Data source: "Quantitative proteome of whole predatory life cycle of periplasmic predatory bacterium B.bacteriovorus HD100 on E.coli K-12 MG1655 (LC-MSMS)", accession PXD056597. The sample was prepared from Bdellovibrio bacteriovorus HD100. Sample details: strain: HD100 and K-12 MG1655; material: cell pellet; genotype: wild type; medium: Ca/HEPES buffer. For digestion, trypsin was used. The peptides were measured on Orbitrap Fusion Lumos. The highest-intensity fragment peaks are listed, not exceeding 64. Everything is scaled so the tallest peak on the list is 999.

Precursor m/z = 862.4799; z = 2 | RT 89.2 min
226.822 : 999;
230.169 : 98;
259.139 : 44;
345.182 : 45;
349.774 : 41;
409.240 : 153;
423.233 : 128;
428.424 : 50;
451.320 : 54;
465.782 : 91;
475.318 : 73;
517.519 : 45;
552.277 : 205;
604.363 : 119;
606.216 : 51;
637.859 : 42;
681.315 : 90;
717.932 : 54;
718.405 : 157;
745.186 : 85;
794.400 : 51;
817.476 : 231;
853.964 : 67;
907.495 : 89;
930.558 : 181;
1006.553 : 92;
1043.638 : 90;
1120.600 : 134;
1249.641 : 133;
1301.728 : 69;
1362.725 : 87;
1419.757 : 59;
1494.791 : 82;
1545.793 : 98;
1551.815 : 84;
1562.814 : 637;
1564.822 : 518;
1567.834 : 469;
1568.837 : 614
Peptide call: [TMTpro]-GIENVIIEEFTR (very strong, 99%)
Modifications: a TMTpro tag on the N-terminus
Precursor mass error: -1.4 ppm
Bonds covered: 9 of 11
Protein's organism: Bdellovibrio bacteriovorus
Order not shown by the fragments: F10-R12
Peaks accounted for: 259.139 (y2-17), 423.233 (y3), 475.318 (b2), 552.277 (y4), 604.363 (b3), 681.315 (y5), 718.405 (b4), 794.400 (y6), 817.476 (b5), 853.964 (precursor-17(2+)), 907.495 (y7), 930.558 (b6), 1006.553 (y8), 1043.638 (b7), 1120.600 (y9), 1249.641 (y10), 1301.728 (b9), 1362.725 (y11)